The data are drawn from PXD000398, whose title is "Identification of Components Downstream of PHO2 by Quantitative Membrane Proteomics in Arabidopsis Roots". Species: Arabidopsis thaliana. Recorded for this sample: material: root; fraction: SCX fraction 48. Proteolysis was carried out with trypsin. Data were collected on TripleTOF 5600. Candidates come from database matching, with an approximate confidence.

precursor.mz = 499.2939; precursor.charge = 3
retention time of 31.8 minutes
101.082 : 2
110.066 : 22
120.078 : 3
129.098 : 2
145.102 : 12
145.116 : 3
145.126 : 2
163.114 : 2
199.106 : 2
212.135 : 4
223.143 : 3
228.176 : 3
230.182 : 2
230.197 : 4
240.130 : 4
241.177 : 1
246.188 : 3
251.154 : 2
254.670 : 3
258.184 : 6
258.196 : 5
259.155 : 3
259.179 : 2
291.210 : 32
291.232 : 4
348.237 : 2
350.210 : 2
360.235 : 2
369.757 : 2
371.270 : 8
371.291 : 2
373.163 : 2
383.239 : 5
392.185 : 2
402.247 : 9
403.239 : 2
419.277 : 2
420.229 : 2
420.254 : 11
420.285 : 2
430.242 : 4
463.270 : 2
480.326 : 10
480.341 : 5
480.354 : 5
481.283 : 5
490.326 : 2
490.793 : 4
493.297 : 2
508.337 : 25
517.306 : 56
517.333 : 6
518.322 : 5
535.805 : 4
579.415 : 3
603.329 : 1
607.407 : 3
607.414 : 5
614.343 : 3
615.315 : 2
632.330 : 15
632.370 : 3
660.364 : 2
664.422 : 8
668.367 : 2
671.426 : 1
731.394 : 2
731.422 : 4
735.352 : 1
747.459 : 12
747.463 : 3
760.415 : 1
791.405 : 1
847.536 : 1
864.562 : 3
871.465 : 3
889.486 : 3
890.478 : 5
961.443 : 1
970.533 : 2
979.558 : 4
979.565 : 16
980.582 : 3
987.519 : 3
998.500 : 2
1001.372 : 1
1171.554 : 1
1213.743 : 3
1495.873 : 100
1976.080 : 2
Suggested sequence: [+144.1021]-LLHVGTVDPEK[+144.1021]
Estimated confidence: near certain, 99%
Mass error: -3.4 ppm; Explained intensity: 42%; Bond coverage: 10 of 10; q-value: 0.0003
Peaks accounted for: a1 = 230.197, b3^2 = 254.670, b1 = 258.196, y3^2 = 259.155, y1 = 291.210, b2 = 371.270, b6^2 = 383.239, y2-18 = 402.247, y2 = 420.254, a3 = 480.341, b8-18^2 = 481.283, b3-18 = 490.326, parent-18^3 = 493.297, b3 = 508.337, y3 = 517.306, b10^2 = 603.329, b4 = 607.407, y4-17 = 615.315, y4 = 632.330, b5 = 664.422, y5 = 731.394, b6-18 = 747.463, y7-18 = 871.465, y7 = 889.486, y8-18 = 970.533, b8 = 979.565